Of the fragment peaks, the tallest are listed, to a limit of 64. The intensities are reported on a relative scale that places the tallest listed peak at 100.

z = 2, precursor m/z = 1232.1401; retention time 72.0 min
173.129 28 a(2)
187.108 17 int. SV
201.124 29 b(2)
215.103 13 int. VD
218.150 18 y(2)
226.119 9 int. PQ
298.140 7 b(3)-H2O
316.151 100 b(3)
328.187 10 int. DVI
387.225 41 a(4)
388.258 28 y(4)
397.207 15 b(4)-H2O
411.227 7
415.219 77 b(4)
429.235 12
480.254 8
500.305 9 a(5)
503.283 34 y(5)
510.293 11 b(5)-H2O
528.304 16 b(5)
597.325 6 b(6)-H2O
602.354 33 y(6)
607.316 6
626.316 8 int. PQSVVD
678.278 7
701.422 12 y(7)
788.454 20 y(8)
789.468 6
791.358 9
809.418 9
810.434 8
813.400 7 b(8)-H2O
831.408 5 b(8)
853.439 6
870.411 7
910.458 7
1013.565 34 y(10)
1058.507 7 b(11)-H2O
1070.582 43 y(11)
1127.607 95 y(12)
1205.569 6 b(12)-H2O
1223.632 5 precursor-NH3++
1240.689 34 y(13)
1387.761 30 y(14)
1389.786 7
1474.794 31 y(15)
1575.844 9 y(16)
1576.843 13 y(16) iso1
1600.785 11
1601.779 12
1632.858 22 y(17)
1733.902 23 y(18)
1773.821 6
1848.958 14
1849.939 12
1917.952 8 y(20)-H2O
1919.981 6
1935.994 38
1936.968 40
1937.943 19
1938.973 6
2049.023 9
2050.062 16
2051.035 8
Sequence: TVDVISDTGTSFLGGPQSVVDGLAK
Confidence in the match: high
Molecular formula: C107H175N27O39
Monoisotopic mass: 2462.2540 Da
Precursor error: +4.7 ppm
Matched intensity: 76%
Order not fixed by the main ion series: T1-V2, S6-D7, P16-Q17, G22-L23, A24-K25

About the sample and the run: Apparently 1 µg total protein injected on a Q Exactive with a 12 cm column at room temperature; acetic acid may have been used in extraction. Protease for the digest: trypsin. Frag. method: HCD.